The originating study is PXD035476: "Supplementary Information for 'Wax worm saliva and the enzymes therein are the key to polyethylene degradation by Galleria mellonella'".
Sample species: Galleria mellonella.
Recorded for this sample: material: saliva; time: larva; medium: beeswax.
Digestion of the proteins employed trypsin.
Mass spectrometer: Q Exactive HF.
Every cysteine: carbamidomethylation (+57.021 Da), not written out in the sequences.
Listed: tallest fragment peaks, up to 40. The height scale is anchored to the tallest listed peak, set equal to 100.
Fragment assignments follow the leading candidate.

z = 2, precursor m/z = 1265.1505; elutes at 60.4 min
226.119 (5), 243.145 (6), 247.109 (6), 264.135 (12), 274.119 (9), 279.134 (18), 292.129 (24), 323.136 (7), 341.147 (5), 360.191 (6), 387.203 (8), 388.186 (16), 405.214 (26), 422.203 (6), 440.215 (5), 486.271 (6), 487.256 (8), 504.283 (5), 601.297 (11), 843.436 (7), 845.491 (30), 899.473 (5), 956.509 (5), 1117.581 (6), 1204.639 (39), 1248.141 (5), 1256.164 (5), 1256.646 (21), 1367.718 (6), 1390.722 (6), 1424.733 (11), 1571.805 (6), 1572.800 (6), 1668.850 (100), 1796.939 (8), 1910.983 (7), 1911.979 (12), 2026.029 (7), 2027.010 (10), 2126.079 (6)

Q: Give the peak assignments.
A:
y14 1668.850
y10 1204.639
y7 845.491
b3 405.214
b2 292.129
precursor-17^2 1256.646
y2 279.134
b3-17 388.186
a2 264.135
y16+i 1911.979
y12 1424.733
b5-18 601.297
b2-18 274.119
b3-18 387.203
y15 1796.939
b4-17 487.256
y16 1910.983
y17 2026.029
b7-18 843.436
y13+i 1572.800
b4-18 486.271
b19-17^2 1117.581
y13 1571.805
internal NK 243.145
b4 504.283

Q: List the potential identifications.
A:
  QYIVDNKPFGYPFDRPVTLPY (0.99)

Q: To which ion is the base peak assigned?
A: The peak at m/z 1668.850 is y14: the last 14 residues (PFGYPFDRPVTLPY), charge 1+.

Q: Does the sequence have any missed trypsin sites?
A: Missed cleavages: none.

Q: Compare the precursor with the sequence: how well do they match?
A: The error is +4.9 ppm, given a calculated m/z of 1265.1443.

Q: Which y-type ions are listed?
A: y2, y7, y10, y12, y13, y14, y15, y16 and y17.